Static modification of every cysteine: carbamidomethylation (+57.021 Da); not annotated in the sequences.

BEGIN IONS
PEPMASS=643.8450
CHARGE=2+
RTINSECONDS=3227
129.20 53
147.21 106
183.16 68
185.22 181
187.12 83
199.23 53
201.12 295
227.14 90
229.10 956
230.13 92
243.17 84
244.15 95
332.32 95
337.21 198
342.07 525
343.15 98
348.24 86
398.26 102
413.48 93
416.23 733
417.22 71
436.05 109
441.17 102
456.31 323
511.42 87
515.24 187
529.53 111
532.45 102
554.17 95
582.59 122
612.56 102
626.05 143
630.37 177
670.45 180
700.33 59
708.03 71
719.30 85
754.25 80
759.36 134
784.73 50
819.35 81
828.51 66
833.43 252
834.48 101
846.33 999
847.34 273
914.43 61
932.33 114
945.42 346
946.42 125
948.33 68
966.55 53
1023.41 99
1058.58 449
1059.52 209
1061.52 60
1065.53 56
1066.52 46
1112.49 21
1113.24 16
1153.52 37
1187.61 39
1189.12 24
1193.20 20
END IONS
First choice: VELVSEDVPATK
Estimated confidence: 0.99
Modifications: none
Elemental formula: C56H95N13O21
Intensity explained: 60%
Backbone bonds with an ion: 9 of 11
Protein: Uncharacterized protein wu:fc22b06 (wu:fc22b06, A0AC58IHX6)
Location: 410-421
Protein's organism: Danio rerio
Order not shown by the fragments: P9-T11
Peak assignments:
* 147.21 = y1
* 416.23 = y4
* 515.24 = y5
* 630.37 = y6
* 759.36 = y7
* 846.33 = y8
* 945.42 = y9
* 1058.58 = y10
* 1187.61 = y11
* 229.10 = b2
* 342.07 = b3
* 441.17 = b4
* 129.20 = y1-H2O
* 398.26 = y4-H2O
* 828.51 = y8-H2O
* 754.25 = b7-H2O
* 201.12 = a2
* 1112.49 = a11
* 417.22 = y4 13C
* 847.34 = y8 13C
* 946.42 = y9 13C
* 1059.52 = y10 13C

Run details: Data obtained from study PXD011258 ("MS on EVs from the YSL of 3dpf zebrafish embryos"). Source organism: Danio rerio. Sample details: material: extracellular vesicles. Enzyme: trypsin. Mass spectrometer LTQ Orbitrap, fragmentation HCD. Fragment masses are of low resolution, good to about 0.5 m/z.